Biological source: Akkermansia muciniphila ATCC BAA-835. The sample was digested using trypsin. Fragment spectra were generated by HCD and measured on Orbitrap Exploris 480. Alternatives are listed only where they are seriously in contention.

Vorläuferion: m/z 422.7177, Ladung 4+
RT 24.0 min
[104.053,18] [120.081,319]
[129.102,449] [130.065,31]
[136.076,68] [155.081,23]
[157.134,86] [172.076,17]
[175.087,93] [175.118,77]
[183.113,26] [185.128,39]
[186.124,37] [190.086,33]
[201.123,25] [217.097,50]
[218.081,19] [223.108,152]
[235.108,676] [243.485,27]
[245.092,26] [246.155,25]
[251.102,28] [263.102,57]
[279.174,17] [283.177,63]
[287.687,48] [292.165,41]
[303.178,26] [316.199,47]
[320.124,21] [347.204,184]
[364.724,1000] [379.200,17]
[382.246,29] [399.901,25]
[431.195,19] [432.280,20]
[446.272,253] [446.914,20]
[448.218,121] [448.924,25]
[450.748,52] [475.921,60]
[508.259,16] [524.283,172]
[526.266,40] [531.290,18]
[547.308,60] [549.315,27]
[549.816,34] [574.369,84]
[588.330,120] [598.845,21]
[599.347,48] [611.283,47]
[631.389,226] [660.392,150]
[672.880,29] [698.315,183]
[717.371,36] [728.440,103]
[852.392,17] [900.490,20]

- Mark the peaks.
  120.08 = imm. F | 136.08 = imm. Y | 155.08 = int. PG | 175.12 = y1 | 183.11 = int. VT-H2O | 186.12 = int. GK | 201.12 = int. VT | 223.11 = int. SY-CO | 235.11 = a2 | 243.49 = y7+++ | 245.09 = b2-H2O | 246.16 = y2 | 251.10 = int. SY | 263.10 = b2 | 279.17 = y5-NH3++ | 283.18 = int. PGK | 287.69 = y5++ | 292.17 = int. YK | 316.20 = y6++ | 320.12 = int. FGD | 347.20 = y3 | 364.72 = y7++ | 379.20 = int. SYK | 382.25 = int. PGKV | 446.27 = y4 | 446.91 = y12+++ | 448.22 = int. KFGD | 450.75 = y9++ | 475.92 = y13+++ | 524.28 = y10++ | 526.27 = int. FSYK | 574.37 = y5 | 588.33 = y11++ | 631.39 = y6 | 728.44 = y7 | 900.49 = y9

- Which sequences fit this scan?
  DFSYKFGDPGKVTAR
Confidence: very strong
Also possible: none

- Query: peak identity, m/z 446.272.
  The peak at m/z 446.272 comes from y4, that is, the last 4 residues (VTAR), charge 1+.

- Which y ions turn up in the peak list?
  y1, y2, y3, y4, y5, y6, y7, y9, y10, y11, y12 and y13.

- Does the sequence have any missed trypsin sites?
  2, located after K5 and K11.